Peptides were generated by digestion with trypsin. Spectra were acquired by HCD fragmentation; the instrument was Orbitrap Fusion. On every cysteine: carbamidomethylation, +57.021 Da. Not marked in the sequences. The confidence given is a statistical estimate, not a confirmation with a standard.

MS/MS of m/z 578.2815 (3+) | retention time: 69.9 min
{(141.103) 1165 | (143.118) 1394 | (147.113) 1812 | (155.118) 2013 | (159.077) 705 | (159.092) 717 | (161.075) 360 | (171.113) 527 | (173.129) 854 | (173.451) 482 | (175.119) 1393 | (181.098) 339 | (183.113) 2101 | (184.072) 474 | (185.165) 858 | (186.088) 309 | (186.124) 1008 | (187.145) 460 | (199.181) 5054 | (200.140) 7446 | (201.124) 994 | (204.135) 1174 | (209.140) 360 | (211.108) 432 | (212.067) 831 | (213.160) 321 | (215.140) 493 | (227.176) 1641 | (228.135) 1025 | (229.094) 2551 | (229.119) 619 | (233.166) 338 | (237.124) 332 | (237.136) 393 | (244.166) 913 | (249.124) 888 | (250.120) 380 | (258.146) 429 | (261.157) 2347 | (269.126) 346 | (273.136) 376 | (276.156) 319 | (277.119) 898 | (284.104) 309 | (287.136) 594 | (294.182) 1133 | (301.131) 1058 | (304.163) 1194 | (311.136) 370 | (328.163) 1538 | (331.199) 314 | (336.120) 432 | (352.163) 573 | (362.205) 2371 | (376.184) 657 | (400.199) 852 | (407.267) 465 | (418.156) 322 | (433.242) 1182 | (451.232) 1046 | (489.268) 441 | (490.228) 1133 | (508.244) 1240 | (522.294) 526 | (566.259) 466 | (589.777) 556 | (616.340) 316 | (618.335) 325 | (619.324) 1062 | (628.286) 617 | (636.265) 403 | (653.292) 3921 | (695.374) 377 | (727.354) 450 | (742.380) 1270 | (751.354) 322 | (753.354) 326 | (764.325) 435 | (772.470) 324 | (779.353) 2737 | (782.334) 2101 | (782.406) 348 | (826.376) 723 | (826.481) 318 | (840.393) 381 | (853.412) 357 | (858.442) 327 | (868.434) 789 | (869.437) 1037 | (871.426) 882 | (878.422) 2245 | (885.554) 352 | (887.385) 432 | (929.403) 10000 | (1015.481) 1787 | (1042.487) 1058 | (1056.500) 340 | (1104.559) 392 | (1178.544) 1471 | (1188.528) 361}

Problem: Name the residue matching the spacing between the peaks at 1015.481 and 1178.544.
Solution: Observed difference: 163.063. Matching residue: tyrosine (Y). Residue mass: 163.063.

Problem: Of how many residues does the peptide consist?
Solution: Residue count: 15.

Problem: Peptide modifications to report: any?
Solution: No, there is none to report.

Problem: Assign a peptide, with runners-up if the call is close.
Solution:
- NINNVYHVCWATGGK [99%]

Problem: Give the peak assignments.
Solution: a2 200.14; y7 779.35; y4 362.21; y3 261.16; y8 878.42; y1 147.11; y9 1015.48; internal-NNV 328.16; y10 1178.54; y9++ 508.24; y5 433.24; y2 204.14; y6 619.32; b2 228.14; y2-H2O 186.12; internal-VYH 400.20; imm. W 159.09; internal-ATGG 287.14; y10++ 589.78; b2-NH3 211.11; y13++ 753.35; internal-CWA 418.16

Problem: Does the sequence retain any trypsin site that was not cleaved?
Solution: Count: 0.

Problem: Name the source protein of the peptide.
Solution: Probable D-serine dehydratase (dsdA, Q8RFX6), residues 411 to 425.